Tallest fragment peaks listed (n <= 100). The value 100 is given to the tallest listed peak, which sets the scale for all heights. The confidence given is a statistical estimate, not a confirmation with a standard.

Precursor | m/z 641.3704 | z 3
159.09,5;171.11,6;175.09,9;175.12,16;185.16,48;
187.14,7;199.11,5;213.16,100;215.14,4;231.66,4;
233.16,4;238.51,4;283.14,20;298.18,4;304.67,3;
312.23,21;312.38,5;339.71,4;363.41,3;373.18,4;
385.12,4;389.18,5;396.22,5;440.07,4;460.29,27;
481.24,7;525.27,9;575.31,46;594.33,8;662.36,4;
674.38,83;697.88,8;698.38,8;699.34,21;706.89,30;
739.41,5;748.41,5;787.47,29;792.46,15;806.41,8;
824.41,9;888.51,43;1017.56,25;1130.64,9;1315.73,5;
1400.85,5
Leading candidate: VLVPTPGQLETIVDTIAR, almost certain
Modified residues: none
Calculated mass: 1921.0884 Da
Precursor mass error: +0.5 ppm
Taxon: Paracoccus denitrificans
Measured neutral mass: 1921.089 Da
Peak labels:
175.12 → y1
460.29 → y4
575.31 → y5
674.38 → y6
787.47 → y7
888.51 → y8
1017.56 → y9
1130.64 → y10
706.89 → y13++
213.16 → b2
312.23 → b3
792.46 → b8
697.88 → y13-H2O++
748.41 → y14-H2O++
185.16 → a2
171.11 → int(PT-CO)
187.14 → int(TI-CO)
199.11 → int(PT)
215.14 → int(TI)
283.14 → int(PGQ)
396.22 → int(PGQL)
481.24 → int(PTPGQ)
525.27 → int(PGQLE)
698.38 → y13-H2O++ isotope

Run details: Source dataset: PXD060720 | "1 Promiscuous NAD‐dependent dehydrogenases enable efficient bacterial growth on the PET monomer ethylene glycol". Organism: Paracoccus denitrificans SD1. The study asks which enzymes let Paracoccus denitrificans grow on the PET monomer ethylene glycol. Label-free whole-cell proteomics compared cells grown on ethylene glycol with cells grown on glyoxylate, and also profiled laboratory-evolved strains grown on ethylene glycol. Sample conditions: material: cells. Digestion protease: trypsin. MS2 spectra: HCD, acquired on Orbitrap Exploris 480.